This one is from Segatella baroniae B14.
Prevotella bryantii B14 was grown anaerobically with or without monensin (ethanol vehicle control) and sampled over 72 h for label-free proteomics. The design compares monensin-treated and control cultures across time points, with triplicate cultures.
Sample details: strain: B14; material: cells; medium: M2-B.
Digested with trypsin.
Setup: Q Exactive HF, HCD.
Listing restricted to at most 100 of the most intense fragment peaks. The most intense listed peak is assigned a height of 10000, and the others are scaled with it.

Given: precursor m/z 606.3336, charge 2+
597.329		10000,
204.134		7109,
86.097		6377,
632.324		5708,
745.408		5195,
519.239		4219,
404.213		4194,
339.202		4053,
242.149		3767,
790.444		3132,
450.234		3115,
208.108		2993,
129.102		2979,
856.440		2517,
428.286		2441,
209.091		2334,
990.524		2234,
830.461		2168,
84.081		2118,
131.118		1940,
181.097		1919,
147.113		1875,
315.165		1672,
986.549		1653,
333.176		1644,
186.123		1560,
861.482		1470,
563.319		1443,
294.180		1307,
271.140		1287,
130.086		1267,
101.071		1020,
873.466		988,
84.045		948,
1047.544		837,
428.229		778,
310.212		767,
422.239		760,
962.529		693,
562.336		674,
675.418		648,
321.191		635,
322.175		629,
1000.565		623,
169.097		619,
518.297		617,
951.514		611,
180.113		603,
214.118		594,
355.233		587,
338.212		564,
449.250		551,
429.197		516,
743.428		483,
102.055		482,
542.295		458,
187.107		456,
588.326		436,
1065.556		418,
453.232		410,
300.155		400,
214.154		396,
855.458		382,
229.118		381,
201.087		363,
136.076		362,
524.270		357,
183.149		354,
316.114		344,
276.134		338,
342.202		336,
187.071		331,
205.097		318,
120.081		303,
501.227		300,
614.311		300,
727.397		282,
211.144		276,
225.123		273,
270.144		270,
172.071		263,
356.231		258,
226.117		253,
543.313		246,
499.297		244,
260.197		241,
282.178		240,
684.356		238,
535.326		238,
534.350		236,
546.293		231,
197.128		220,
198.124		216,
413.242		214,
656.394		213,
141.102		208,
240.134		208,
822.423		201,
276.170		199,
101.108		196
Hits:
  QPLQLLDAEGK (very strong)
Modified residues: none | Calculated monoisotopic mass: 1210.6558 Da | Error: -2.6 ppm | Bonds covered: 9 of 10 | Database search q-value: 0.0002
Annotated peaks: 147.11 y1, 204.13 y2, 333.18 y3, 404.21 y4, 519.24 y5, 632.32 y6, 745.41 y7, 873.47 y8, 986.55 y9, 226.12 b2, 339.20 b3, 1065.56 b10, 129.10 y1-H2O, 130.09 y1-NH3, 186.12 y2-H2O, 187.11 y2-NH3, 315.17 y3-H2O, 501.23 y5-H2O, 614.31 y6-H2O, 727.40 y7-H2O, 855.46 y8-H2O, 856.44 y8-NH3, 428.23 y8-H2O++, 208.11 b2-H2O, 209.09 b2-NH3, 321.19 b3-H2O, 322.18 b3-NH3, 449.25 b4-H2O, 450.23 b4-NH3, 562.34 b5-H2O, 563.32 b5-NH3, 675.42 b6-H2O, 790.44 b7-H2O, 861.48 b8-H2O, 990.52 b9-H2O, 1047.54 b10-H2O, 101.07 a1, 198.12 a2, 597.33 precursor-H2O++, 183.15 internal-PL-CO, 187.07 internal-DA, 201.09 internal-AE, 211.14 internal-PL, 214.15 internal-LQ-CO, 229.12 internal-LD, 242.15 internal-LQ, 300.16 internal-LDA, 316.11 internal-DAE, 342.20 internal-LLD, 355.23 internal-LQL, 413.24 internal-LLDA, 429.20 internal-LDAE, 84.05 Imm-E-H2O, 84.08 Imm-K-NH3, 86.10 Imm-L/I, 101.11 Imm-K, 102.06 Imm-E